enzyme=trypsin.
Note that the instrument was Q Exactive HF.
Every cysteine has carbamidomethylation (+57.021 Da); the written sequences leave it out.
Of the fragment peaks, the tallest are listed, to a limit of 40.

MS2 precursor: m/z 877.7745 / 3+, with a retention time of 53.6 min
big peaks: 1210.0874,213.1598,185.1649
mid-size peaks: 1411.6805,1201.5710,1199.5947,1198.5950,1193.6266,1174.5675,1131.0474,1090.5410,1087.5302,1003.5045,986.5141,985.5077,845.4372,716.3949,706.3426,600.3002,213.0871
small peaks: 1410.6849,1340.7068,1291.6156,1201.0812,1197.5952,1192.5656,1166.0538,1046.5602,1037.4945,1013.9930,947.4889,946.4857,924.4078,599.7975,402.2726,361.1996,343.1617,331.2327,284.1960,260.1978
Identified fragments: 260.1978 [y2 +IK], 331.2327 [y3 +A], 402.2726 [y4 +A], 716.3949 [y7 +ANE], 845.4372 [y8 +E], 946.4857 [y9 +T], 1003.5045 [y10 +G], 1090.5410 [y11 +S], 1291.6156 [y13 +SN], 1013.9930 [y19 2+], 1087.5302 [y20 2+ +F], 1131.0474 [y21 2+ +S], 1174.5675 [y22 2+ +S], 1210.0874 [y23 2+ +A], 213.1598 [b2 +LV], 284.1960 [b3 +A], 947.4889 [b9], 1046.5602 [b10 +V], 1193.6266 [b11 +F], 1340.7068 [b12 +F], 985.5077 [y10-H2O], 1166.0538 [y22-NH3 2+], 1201.0812 [y23-H2O 2+], 1201.5710 [y23-NH3 2+], 185.1649 [a2]
Top candidate: LVASSFADRVFFSNSGTEANEAAIK
Certainty: 0.99
Modifications: none; Molecular formula: C116H179N31O39; Calculated mass: 2630.2976 Da; Mass error: +1.5 ppm; Intensity explained: 66%; Neutral mass: 2630.302 Da; Residues whose order the peaks leave open: L1-V2, A7-R9, S13-N14, A19-E21, I24-K25